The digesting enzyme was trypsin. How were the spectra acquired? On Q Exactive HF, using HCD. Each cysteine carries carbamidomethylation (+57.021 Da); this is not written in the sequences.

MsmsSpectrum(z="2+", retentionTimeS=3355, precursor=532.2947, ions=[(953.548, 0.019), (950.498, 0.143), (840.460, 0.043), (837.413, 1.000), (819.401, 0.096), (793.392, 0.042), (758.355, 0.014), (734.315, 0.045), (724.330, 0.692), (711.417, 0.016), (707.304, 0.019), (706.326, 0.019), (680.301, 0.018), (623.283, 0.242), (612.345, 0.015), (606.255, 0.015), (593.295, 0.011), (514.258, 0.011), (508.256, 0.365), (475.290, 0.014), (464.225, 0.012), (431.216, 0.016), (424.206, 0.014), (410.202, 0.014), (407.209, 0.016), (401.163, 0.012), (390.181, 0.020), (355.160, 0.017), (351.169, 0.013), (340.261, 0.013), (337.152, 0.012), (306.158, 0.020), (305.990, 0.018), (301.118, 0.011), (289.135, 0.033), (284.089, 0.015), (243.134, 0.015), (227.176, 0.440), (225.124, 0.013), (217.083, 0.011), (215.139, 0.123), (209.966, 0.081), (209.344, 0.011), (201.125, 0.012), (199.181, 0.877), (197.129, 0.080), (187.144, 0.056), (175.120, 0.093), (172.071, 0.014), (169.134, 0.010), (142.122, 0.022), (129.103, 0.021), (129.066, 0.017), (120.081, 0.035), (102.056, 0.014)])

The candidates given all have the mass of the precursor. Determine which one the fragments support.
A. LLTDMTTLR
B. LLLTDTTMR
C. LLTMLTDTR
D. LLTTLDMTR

Answer: B
Matched ions (b and y): 4 for A, 10 for B, 4 for C and 5 for D.

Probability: 0.99
Fragment ions:
- 175.120: y(1)
- 187.144: int(LT-CO)
- 197.129: int(LT-H2O)
- 199.181: a(2)
- 215.139: int(LT)
- 217.083: int(TD)
- 227.176: b(2)
- 289.135: y(2)-NH3
- 306.158: y(2)
- 340.261: b(3)
- 390.181: y(3)-NH3
- 407.209: y(3)
- 410.202: y(7)-H2O^2+
- 431.216: int(LTDT)
- 508.256: y(4)
- 606.255: y(5)-NH3
- 623.283: y(5)
- 706.326: y(6)-H2O
- 707.304: y(6)-NH3
- 724.330: y(6)
- 819.401: y(7)-H2O
- 837.413: y(7)
- 950.498: y(8)
Probable second peptide in the scan: EIGNEVLEVHNLTK [z=3] - b(2) 243.134, y(4) 475.290, y(5) 612.345, y(6) 711.417, y(7) 840.460, y(8) 953.548